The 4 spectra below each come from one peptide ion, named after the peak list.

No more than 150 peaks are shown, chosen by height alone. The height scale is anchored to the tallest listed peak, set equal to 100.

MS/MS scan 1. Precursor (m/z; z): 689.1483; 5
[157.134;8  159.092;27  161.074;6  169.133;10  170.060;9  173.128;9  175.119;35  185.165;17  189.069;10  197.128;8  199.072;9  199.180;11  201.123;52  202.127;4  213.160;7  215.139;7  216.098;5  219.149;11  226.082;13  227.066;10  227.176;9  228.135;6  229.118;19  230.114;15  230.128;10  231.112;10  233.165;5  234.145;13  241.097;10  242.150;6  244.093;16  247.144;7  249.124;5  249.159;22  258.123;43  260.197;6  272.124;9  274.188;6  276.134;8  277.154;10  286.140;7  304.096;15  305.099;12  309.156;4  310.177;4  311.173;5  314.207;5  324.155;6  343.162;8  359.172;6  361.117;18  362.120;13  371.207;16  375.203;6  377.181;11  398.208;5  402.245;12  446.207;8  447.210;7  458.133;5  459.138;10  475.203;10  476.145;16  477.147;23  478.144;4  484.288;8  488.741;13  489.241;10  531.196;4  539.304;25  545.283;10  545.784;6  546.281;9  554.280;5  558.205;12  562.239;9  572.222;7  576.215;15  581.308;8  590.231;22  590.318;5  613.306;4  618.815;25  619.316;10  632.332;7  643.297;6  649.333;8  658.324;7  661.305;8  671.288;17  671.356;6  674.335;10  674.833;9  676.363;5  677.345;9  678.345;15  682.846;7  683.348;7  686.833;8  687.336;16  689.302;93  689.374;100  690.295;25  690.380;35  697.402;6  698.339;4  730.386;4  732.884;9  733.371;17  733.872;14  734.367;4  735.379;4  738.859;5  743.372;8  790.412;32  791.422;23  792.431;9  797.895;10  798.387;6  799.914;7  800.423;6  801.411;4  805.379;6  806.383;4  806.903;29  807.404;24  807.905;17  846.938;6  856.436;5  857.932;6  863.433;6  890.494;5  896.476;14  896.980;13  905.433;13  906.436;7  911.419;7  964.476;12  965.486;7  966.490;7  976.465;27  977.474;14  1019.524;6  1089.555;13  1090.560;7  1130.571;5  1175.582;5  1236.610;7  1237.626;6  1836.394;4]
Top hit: WAILNVM(+15.99)GKDFPVNEVFTQFLADNHHQVR (confidence 99%)
PTMs: oxidation on M7; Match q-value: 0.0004
Annotated peaks:
  175.12 y1
  274.19 y2
  402.25 y3
  539.30 y4
  676.36 y5
  790.41 y6
  905.43 y7
  976.47 y8
  488.74 y8(2+)
  1089.56 y9
  545.28 y9(2+)
  618.82 y10(2+)
  682.85 y11(2+)
  733.37 y12(2+)
  806.90 y13(2+)
  856.44 y14(2+)
  258.12 b2
  371.21 b3
  484.29 b4
  697.40 b6
  801.41 b14(2+)
  674.34 y11-NH3(2+)
  797.90 y13-H2O(2+)
  798.39 y13-NH3(2+)
  581.31 b5-NH3
  735.38 b13-H2O(2+)
  230.13 a2
  311.17 internal PVN
  343.16 internal VNE
  359.17 internal FTQ-H2O
  377.18 internal FTQ
  159.09 imm(W)
  489.24 y8(2+) isotope
  545.78 y9(2+) isotope
  619.32 y10(2+) isotope
  674.83 y11-NH3(2+) isotope
  683.35 y11(2+) isotope
  733.87 y12(2+) isotope
  734.37 y12(2+) 2nd isotope
  791.42 y6 isotope
  792.43 y6 2nd isotope
  807.40 y13(2+) isotope
  807.91 y13(2+) 2nd isotope
  906.44 y7 isotope
  977.47 y8 isotope
  1090.56 y9 isotope

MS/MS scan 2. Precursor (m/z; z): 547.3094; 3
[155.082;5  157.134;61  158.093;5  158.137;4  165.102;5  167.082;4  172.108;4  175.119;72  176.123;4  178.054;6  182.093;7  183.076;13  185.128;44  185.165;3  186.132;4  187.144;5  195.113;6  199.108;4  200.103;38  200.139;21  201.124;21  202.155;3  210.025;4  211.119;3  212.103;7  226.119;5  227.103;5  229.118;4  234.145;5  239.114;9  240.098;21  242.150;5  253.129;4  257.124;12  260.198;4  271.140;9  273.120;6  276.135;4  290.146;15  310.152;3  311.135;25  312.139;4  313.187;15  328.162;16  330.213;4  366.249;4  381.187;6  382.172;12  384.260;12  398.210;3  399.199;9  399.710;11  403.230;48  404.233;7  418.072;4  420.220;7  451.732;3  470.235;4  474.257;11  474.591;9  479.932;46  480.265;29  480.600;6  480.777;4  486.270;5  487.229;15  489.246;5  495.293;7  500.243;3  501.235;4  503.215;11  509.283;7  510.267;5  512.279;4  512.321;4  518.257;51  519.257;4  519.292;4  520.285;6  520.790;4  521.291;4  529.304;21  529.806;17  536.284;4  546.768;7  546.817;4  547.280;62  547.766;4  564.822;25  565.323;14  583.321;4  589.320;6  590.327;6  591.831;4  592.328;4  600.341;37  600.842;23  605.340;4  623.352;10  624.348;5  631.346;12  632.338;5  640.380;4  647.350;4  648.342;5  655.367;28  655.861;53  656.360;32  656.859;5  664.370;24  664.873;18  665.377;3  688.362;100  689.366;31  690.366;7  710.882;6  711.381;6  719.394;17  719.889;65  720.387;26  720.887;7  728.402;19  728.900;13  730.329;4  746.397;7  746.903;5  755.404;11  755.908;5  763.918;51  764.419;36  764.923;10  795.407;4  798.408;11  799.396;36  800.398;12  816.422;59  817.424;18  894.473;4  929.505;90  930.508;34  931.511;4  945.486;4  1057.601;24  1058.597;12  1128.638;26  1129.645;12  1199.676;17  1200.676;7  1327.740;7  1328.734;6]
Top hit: IAQQAAKLQGIDLDR (confidence 99%)
PTMs: none; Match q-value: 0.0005
Annotated peaks:
  175.12 y1
  290.15 y2
  403.23 y3
  518.26 y4
  631.35 y5
  688.36 y6
  816.42 y7
  929.51 y8
  1057.60 y9
  529.30 y9(2+)
  1128.64 y10
  564.82 y10(2+)
  1199.68 y11
  600.34 y11(2+)
  1327.74 y12
  664.37 y12(2+)
  728.40 y13(2+)
  763.92 y14(2+)
  185.13 b2
  313.19 b3
  512.28 b5
  583.32 b6
  158.09 y1-NH3
  273.12 y2-NH3
  500.24 y4-H2O
  501.24 y4-NH3
  798.41 y7-H2O
  799.40 y7-NH3
  399.71 y7-H2O(2+)
  591.83 y11-NH3(2+)
  655.37 y12-H2O(2+)
  655.86 y12-NH3(2+)
  719.39 y13-H2O(2+)
  719.89 y13-NH3(2+)
  755.40 y14-NH3(2+)
  157.13 a2
  172.11 internal AQ-CO
  200.10 internal AQ
  200.14 internal AK
  201.12 internal ID-CO
  229.12 internal ID
  242.15 internal LQ
  257.12 internal QQ
  271.14 internal QAA
  328.16 internal AQQ
  384.26 internal AAKL
  399.20 internal AQQA
  158.14 a2 isotope
  176.12 y1 isotope
  186.13 b2 isotope
  404.23 y3 isotope
  519.26 y4 isotope
  529.81 y9(2+) isotope
  565.32 y10(2+) isotope
  592.33 y11-NH3(2+) isotope
  600.84 y11(2+) isotope
  656.36 y12-NH3(2+) isotope
  656.86 y12-NH3(2+) 2nd isotope
  664.87 y12(2+) isotope
  665.38 y12(2+) 2nd isotope
  689.37 y6 isotope
  690.37 y6 2nd isotope
  720.39 y13-NH3(2+) isotope
  720.89 y13-NH3(2+) 2nd isotope
  728.90 y13(2+) isotope
  755.91 y14-NH3(2+) isotope
  764.42 y14(2+) isotope
  764.92 y14(2+) 2nd isotope
  800.40 y7-NH3 isotope
  817.42 y7 isotope
  930.51 y8 isotope
  931.51 y8 2nd isotope
  1058.60 y9 isotope
  1129.65 y10 isotope
  1200.68 y11 isotope
  1328.73 y12 isotope

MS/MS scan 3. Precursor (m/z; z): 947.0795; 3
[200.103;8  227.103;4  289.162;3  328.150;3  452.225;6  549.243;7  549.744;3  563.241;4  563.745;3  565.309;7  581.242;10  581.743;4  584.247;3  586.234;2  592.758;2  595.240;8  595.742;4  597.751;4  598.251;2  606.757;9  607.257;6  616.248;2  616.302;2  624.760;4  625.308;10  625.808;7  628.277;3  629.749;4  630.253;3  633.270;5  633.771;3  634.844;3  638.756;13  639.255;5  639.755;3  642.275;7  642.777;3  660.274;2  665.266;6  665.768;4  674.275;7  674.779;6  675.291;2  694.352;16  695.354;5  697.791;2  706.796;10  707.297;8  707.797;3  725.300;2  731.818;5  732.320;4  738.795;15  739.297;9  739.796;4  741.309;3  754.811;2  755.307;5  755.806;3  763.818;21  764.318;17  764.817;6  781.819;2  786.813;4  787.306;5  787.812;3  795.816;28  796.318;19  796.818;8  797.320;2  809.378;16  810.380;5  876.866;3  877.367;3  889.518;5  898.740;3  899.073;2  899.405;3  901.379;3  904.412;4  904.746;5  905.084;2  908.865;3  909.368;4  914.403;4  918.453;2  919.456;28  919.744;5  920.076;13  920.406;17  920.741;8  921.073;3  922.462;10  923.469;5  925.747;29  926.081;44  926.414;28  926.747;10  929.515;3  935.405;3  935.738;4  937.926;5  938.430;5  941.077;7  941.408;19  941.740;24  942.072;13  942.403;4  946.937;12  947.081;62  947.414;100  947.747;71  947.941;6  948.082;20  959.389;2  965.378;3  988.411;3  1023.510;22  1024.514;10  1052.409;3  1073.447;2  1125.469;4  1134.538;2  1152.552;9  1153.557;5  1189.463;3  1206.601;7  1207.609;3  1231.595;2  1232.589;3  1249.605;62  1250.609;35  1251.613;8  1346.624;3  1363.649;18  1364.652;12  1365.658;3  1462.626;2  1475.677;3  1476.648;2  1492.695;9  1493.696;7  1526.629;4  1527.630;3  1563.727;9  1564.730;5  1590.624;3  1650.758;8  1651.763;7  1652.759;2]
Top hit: AQEGM(+15.99)REM(+15.99)SHSAENPETLDEIYNR (confidence 99%)
PTMs: oxidation on M5 and oxidation on M8; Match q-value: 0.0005
Annotated peaks:
  289.16 y2
  452.23 y3
  565.31 y4
  694.35 y5
  809.38 y6
  922.46 y7
  1023.51 y8
  1152.55 y9
  1249.61 y10
  625.31 y10(2+)
  1363.65 y11
  1492.70 y12
  1563.73 y13
  1650.76 y14
  937.93 y16(2+)
  200.10 b2
  965.38 b8
  1052.41 b9
  1189.46 b10
  595.24 b10(2+)
  638.76 b11(2+)
  674.28 b12(2+)
  738.80 b13(2+)
  1590.62 b14
  795.82 b14(2+)
  908.87 b16(2+)
  959.39 b17(2+)
  1073.45 b19(2+)
  1134.54 y9-H2O
  1231.60 y10-H2O
  1232.59 y10-NH3
  616.30 y10-H2O(2+)
  1346.62 y11-NH3
  1475.68 y12-NH3
  901.38 b8-CH4SO
  988.41 b9-CH4SO
  1125.47 b10-CH4SO
  586.23 b10-H2O(2+)
  629.75 b11-H2O(2+)
  665.27 b12-H2O(2+)
  1526.63 b14-CH4SO
  786.81 b14-H2O(2+)
  787.31 b14-NH3(2+)
  925.75 parent-CH4SO(3+)
  941.08 parent-H2O(3+)
  941.41 parent-NH3(3+)
  947.08 parent(3+)
  227.10 internal PE
  328.15 internal PET
  595.74 b10(2+) isotope
  625.81 y10(2+) isotope
  630.25 b11-H2O(2+) isotope
  639.26 b11(2+) isotope
  639.76 b11(2+) 2nd isotope
  665.77 b12-H2O(2+) isotope
  674.78 b12(2+) isotope
  695.35 y5 isotope
  739.30 b13(2+) isotope
  739.80 b13(2+) 2nd isotope
  787.81 b14-NH3(2+) isotope
  796.32 b14(2+) isotope
  796.82 b14(2+) 2nd isotope
  797.32 b14(2+) 3rd isotope
  810.38 y6 isotope
  909.37 b16(2+) isotope
  923.47 y7 isotope
  926.08 parent-CH4SO(3+) isotope
  926.41 parent-CH4SO(3+) 2nd isotope
  926.75 parent-CH4SO(3+) 3rd isotope
  938.43 y16(2+) isotope
  941.74 parent-NH3(3+) isotope
  942.07 parent-NH3(3+) 2nd isotope
  942.40 parent-NH3(3+) 3rd isotope
  947.41 parent(3+) isotope
  947.75 parent(3+) 2nd isotope
  948.08 parent(3+) 3rd isotope
  1024.51 y8 isotope
  1153.56 y9 isotope
  1250.61 y10 isotope
  1251.61 y10 2nd isotope
  1364.65 y11 isotope
  1365.66 y11 2nd isotope
  1493.70 y12 isotope
  1527.63 b14-CH4SO isotope
  1564.73 y13 isotope
  1651.76 y14 isotope
  1652.76 y14 2nd isotope

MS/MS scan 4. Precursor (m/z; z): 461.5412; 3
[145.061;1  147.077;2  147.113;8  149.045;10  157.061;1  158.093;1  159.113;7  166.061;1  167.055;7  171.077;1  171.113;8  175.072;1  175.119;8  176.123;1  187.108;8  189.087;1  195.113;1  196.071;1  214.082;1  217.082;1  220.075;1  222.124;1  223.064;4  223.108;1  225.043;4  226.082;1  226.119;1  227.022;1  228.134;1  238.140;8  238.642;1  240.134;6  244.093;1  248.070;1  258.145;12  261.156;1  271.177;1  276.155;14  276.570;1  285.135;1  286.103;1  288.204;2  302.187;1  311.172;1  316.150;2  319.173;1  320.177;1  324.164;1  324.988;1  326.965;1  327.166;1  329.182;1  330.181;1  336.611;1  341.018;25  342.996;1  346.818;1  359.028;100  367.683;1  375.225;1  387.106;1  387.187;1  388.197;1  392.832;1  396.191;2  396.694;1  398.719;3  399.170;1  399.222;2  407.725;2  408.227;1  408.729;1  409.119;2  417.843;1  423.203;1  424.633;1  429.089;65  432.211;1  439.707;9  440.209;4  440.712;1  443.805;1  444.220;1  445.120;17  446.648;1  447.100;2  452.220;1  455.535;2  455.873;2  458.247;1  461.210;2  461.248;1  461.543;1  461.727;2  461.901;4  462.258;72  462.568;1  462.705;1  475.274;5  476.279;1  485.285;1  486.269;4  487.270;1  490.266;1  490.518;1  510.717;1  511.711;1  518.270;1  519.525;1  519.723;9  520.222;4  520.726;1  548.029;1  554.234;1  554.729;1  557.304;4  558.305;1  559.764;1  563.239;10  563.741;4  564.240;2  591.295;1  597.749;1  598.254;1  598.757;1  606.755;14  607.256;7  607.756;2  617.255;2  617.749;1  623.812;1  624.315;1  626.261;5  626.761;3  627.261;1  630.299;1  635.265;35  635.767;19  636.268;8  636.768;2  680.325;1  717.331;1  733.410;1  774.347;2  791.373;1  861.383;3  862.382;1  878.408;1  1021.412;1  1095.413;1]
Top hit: LGSSC(+57.02)SGSGDSGRR (confidence 99%)
PTMs: carbamidomethylation on C5; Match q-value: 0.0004
Annotated peaks:
  175.12 y1
  475.27 y4
  238.14 y4(2+)
  324.16 y6(2+)
  367.68 y7(2+)
  791.37 y8
  396.19 y8(2+)
  878.41 y9
  439.71 y9(2+)
  519.72 y10(2+)
  563.24 y11(2+)
  606.76 y12(2+)
  635.27 y13(2+)
  171.11 b2
  258.15 b3
  158.09 y1-NH3
  458.25 y4-NH3
  630.30 y6-NH3
  717.33 y7-NH3
  774.35 y8-NH3
  387.19 y8-H2O(2+)
  861.38 y9-NH3
  1021.41 y10-NH3
  510.72 y10-H2O(2+)
  554.23 y11-H2O(2+)
  554.73 y11-NH3(2+)
  597.75 y12-H2O(2+)
  626.26 y13-H2O(2+)
  240.13 b3-H2O
  327.17 b4-H2O
  455.54 parent-H2O(3+)
  461.54 parent(3+)
  176.12 y1 isotope
  238.64 y4(2+) isotope
  396.69 y8(2+) isotope
  440.21 y9(2+) isotope
  440.71 y9(2+) 2nd isotope
  455.87 parent-H2O(3+) isotope
  476.28 y4 isotope
  520.22 y10(2+) isotope
  520.73 y10(2+) 2nd isotope
  563.74 y11(2+) isotope
  564.24 y11(2+) 2nd isotope
  598.25 y12-H2O(2+) isotope
  598.76 y12-H2O(2+) 2nd isotope
  607.26 y12(2+) isotope
  607.76 y12(2+) 2nd isotope
  626.76 y13-H2O(2+) isotope
  627.26 y13-H2O(2+) 2nd isotope
  635.77 y13(2+) isotope
  636.27 y13(2+) 2nd isotope
  636.77 y13(2+) 3rd isotope
  862.38 y9-NH3 isotope

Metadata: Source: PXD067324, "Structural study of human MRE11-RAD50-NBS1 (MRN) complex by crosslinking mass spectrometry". Material from Homo sapiens was analysed. Crosslinking mass spectrometry of purified recombinant human MRE11-RAD50-NBS1 (MRN) complex bound to DNA in the presence of ATM, to support cryo-EM structural models of DNA end sensing. One crosslinked gel sample was injected twice with two stepped collision energy settings. MRN (Expi293F) with 80 bp dsDNA, ATP and ATM crosslinked with BS3, SDS-PAGE, in-gel trypsin digestion, C18 StageTips; EASY-nLC 1200 55 cm C18 column, Orbitrap Exploris 480 DDA top10, stepped HCD; xiSEARCH crosslink search. Proteins were proteolysed with trypsin. Instrument used: Orbitrap Exploris 480. The software merged each recognised isotope cluster into one peak at charge 1.